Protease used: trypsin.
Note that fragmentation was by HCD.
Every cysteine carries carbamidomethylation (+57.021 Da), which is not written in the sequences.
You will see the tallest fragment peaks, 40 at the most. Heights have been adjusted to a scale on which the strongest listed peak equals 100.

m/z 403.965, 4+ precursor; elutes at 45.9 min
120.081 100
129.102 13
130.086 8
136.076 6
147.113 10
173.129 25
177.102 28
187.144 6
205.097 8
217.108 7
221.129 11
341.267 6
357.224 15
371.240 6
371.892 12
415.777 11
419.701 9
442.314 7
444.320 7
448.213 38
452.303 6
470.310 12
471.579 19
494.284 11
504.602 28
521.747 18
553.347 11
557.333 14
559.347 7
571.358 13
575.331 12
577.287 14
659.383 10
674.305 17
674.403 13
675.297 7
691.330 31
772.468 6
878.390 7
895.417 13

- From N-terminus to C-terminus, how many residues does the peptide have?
  13 residues in total.

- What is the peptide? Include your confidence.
  TVRITFGFNCRNK, confident

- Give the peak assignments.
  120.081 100 F immonium
129.102 13 y1-H2O
130.086 8 y1-NH3
136.076 6 ?
147.113 10 y1
173.129 25 a2
177.102 28 internal FG-CO
187.144 6 ?
205.097 8 internal FG
217.108 7 ?
221.129 11 ?
341.267 6 ?
357.224 15 b3
371.240 6 internal RIT
371.892 12 ?
415.777 11 ?
419.701 9 y6++
442.314 7 a4
444.320 7 ?
448.213 38 y7++
452.303 6 b4-H2O
470.310 12 b4
471.579 19 y11+++
494.284 11 ?
504.602 28 y12+++
521.747 18 y8++
553.347 11 b5-H2O
557.333 14 ?
559.347 7 ?
571.358 13 b5
575.331 12 ?
577.287 14 y4
659.383 10 ?
674.305 17 y5-NH3
674.403 13 ?
675.297 7 ?
691.330 31 y5
772.468 6 ?
878.390 7 y7-NH3
895.417 13 y7

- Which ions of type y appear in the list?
  y1, y4, y5, y6, y7, y8, y11 and y12.

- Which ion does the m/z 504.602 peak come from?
  The annotation at m/z 504.602 is y12+++, which stands for the last 12 residues (VRITFGFNCRNK), charge 3+.